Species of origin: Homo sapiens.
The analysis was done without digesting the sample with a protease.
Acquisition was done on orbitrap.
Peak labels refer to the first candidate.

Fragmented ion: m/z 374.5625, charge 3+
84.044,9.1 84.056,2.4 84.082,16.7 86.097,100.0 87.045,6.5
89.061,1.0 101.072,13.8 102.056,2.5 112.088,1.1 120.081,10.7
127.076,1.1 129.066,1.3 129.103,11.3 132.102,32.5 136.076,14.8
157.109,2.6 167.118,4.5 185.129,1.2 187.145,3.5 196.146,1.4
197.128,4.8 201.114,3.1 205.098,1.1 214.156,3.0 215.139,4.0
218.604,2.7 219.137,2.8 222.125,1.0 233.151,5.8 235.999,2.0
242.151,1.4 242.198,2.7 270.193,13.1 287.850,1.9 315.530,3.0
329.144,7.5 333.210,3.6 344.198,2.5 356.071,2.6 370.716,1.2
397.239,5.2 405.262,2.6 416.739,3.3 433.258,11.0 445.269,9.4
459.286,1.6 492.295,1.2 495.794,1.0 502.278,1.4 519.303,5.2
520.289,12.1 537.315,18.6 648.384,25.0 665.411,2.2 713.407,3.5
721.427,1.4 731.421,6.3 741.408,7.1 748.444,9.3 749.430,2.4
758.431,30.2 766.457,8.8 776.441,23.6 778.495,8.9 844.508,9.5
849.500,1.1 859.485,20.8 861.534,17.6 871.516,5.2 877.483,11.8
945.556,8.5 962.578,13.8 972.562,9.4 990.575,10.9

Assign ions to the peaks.
- imm(L/I), 86.097
- y1, 132.102
- b6-H2O, 758.431
- b5, 648.384
- b6, 776.441
- imm(K-NH3), 84.082
- imm(Y), 136.076
- imm(Q), 101.072
- a8, 962.578
- b2, 270.193
- b4, 520.289
- b3, 433.258
- b8, 990.575
- b8-H2O, 972.562
- b7++, 445.269
- a6, 748.444
- imm(Q-NH3), 84.044
- y2, 233.151
- b7-H2O, 871.516
- y2-H2O, 215.139
- internal QI-CO, 214.156
- a2, 242.198
- a3, 405.262
- b4-H2O, 502.278
- internal QI, 242.151
- a4, 492.295
- imm(R-NH3), 112.088
- b8++, 495.794

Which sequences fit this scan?
- RLYSKQITI, 0.99

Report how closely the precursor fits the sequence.
Calculated m/z: 374.5608; error: +4.7 ppm.